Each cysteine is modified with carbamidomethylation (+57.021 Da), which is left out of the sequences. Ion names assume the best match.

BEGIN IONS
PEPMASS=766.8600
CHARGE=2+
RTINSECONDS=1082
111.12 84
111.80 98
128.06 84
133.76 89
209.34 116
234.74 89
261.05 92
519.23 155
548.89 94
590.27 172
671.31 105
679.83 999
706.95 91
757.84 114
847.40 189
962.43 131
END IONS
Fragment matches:
- y4, 519.23
- y5, 590.27
- y12-NH3^2+, 671.31
- y12^2+, 679.83
- parent-H2O^2+, 757.84
- y7, 847.40
- y8, 962.43
Plausible peptides:
1. SSPGNKDKEAPCSR (prob. 90%)
PTMs: only the fixed ones
Molecular formula: C60H101N21O24S
Calculated monoisotopic mass: 1531.7049 Da
Precursor error: +0.4 ppm
Share of listed intensity explained: 69%
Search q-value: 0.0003
From protein: Zinc finger protein 185 (ZNF185, O15231)
Position in protein: 306-319

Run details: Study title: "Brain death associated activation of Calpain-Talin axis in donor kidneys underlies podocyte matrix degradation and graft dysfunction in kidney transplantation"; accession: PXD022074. Sample organism: Homo sapiens. Conditions of this sample: run type: fraction series; material: kidney cortex biopsy, pooled; fraction: gel slice 08. Proteolysis: trypsin. What were the spectra measured on? Q Exactive HF.